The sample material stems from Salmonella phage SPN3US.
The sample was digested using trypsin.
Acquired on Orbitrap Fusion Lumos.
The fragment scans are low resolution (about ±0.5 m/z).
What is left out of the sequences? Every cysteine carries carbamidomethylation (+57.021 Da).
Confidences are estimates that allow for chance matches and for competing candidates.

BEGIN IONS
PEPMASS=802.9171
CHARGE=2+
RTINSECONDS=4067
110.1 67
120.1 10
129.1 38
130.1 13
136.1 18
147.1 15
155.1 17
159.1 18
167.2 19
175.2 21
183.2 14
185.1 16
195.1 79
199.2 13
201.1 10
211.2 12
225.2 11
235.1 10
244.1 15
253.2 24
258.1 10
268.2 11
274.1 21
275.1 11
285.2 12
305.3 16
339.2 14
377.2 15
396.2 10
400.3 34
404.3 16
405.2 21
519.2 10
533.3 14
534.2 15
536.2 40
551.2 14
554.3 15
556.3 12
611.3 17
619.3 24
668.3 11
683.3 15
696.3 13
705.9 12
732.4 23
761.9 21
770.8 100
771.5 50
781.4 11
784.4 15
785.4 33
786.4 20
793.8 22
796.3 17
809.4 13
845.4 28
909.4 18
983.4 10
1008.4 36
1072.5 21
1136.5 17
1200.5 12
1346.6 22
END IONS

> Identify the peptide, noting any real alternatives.
HGPLQYLLM(+15.99)PTYR
Estimated confidence: 0.99
Could also be: none close

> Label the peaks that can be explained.
175.2 [y1 +R] | 536.2 [y4 +PTY] | 683.3 [y5 +M(+15.99)] | 796.3 [y6 +L] | 909.4 [y7 +L] | 1072.5 [y8 +Y] | 1200.5 [y9 +Q] | 705.9 [y11++ +PL] | 195.1 [b2 +HG] | 405.2 [b4 +PL] | 533.3 [b5 +Q] | 696.3 [b6 +Y] | 809.4 [b7 +L] | 519.2 [y4-NH3] | 274.1 [b3-H2O] | 167.2 [a2] | 377.2 [a4] | 668.3 [a6] | 781.4 [a7] | 793.8 [p-H2O++] | 136.1 [immonium Y]

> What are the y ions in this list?
y1, y4, y5, y6, y7, y8, y9 and y11.

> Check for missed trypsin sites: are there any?
No missed cleavages.

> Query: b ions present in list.
b2, b4, b5, b6 and b7.